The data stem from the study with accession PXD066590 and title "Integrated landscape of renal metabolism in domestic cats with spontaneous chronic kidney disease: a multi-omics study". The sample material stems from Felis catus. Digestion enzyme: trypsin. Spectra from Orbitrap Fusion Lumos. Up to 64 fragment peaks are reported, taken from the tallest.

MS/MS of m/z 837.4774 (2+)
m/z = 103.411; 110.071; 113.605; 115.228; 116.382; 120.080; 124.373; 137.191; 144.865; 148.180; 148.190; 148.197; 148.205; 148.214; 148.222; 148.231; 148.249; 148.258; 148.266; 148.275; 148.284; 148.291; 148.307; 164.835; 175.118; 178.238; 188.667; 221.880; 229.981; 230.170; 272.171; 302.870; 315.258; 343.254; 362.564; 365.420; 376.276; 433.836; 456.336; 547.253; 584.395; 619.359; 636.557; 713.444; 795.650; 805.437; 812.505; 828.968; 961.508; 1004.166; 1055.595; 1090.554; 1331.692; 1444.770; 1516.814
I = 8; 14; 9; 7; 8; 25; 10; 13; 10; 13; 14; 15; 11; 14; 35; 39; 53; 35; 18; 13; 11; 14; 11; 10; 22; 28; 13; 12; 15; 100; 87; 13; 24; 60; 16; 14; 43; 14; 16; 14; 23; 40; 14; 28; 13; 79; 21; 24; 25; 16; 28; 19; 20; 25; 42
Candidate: [+229.1629]-LLQEVQDENK[+229.1629]
Assignment confidence: almost certain
Competing matches: none found
Modifications: a TMT 6/10/11-plex tag on the N-terminus and a TMT 6/10/11-plex tag on K10; Formula: C67[13C]8H126N16[15N]2O24; Cleavages seen: 7 of 9; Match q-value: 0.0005; Source protein: Ribosome receptor lysine/proline rich domain-containing protein (KTN1, A0ABI7YP03); Position in protein: 939-948
Explained peaks: 230.170 (tag ion) | 315.258 (a1) | 343.254 (b1) | 376.276 (y1) | 456.336 (b2) | 584.395 (b3) | 619.359 (y3) | 713.444 (b4) | 812.505 (b5) | 828.968 (prec-NH3 2+) | 961.508 (y6) | 1055.595 (b7) | 1090.554 (y7) | 1331.692 (y9)